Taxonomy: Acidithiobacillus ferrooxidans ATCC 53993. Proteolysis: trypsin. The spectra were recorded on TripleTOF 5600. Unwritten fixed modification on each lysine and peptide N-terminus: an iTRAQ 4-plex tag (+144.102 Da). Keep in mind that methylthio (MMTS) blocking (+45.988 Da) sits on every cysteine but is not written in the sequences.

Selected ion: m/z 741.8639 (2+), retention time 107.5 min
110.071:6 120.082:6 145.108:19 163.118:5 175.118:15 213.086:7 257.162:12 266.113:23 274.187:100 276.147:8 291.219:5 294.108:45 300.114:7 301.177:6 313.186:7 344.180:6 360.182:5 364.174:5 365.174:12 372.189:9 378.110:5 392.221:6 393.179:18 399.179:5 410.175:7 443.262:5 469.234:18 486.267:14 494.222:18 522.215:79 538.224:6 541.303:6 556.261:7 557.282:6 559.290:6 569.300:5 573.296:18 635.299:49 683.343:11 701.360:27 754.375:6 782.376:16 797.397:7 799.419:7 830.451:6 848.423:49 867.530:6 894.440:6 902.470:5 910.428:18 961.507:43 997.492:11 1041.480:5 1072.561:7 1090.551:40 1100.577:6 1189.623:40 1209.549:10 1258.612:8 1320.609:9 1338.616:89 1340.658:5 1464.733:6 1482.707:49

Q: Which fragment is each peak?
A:
175.12	y(1)
274.19	y(2)
486.27	y(4)
573.30	y(5)
701.36	y(6)
848.42	y(7)
961.51	y(8)
1090.55	y(9)
1189.62	y(10)
294.11	b(1)
393.18	b(2)
522.22	b(3)
635.30	b(4)
782.38	b(5)
910.43	b(6)
1209.55	b(9)
257.16	y(2)-NH3
372.19	y(3)-NH3
469.23	y(4)-NH3
683.34	y(6)-H2O
266.11	a(1)
365.17	a(2)
494.22	a(3)
754.38	a(5)
213.09	int PD
120.08	imm F
145.11	cleaved tag

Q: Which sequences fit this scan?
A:
1. CVELFQSPDVR | 0.99

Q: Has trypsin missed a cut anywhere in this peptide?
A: No missed cleavages.

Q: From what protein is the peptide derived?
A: Uncharacterized protein (DN052_09285, A0A2W1K216), residues 10 to 20.

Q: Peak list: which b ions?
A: b1, b2, b3, b4, b5, b6 and b9.

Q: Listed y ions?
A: y1, y2, y4, y5, y6, y7, y8, y9 and y10.